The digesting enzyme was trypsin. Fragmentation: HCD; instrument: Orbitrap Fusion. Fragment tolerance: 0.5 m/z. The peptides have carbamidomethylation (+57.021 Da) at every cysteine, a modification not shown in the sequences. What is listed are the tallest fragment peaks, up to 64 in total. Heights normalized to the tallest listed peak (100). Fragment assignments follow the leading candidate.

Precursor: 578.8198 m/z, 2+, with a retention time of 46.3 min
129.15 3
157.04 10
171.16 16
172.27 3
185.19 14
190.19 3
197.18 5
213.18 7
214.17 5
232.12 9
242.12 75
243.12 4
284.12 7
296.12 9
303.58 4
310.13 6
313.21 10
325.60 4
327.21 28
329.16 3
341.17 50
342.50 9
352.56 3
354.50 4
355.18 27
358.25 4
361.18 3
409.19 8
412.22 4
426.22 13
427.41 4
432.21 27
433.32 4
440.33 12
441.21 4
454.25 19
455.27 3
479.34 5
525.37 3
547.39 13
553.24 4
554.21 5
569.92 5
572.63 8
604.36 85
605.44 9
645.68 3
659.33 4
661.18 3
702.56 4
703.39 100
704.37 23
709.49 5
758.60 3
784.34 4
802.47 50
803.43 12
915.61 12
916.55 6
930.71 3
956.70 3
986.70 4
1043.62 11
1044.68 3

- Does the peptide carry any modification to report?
  No, none.

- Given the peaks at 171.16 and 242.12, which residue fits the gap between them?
  The distance between the peaks is 70.96, which fits the residue mass of alanine (A), 71.04.

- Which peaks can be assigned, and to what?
  232.12: y(2)
361.18: y(3)
432.21: y(4)
547.39: y(5)
604.36: y(6)
703.39: y(7)
802.47: y(8)
915.61: y(9)
986.70: y(10)
1043.62: y(11)
171.16: b(2)
242.12: b(3)
355.18: b(4)
454.25: b(5)
553.24: b(6)
157.04: y(1)-H2O
784.34: y(8)-H2O
327.21: a(4)
426.22: a(5)
525.37: a(6)
569.92: parent-H2O++
433.32: y(4) isotope
455.27: b(5) isotope
605.44: y(6) isotope
704.37: y(7) isotope
803.43: y(8) isotope
916.55: y(9) isotope
1044.68: y(11) isotope

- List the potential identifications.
  - IGALVVGDAEGR - firm, 99%

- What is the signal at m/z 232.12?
  The ion y(2) gives the peak at m/z 232.12; it corresponds to the last 2 residues (GR), charge 1+.

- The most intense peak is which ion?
  For m/z 703.39, the assignment is y(7): the last 7 residues (VGDAEGR), charge 1+.

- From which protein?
  CBS domain-containing protein (KEC54_12770, A0AAX3WL81), residues 35 to 46.

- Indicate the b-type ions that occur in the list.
  b2, b3, b4, b5 and b6.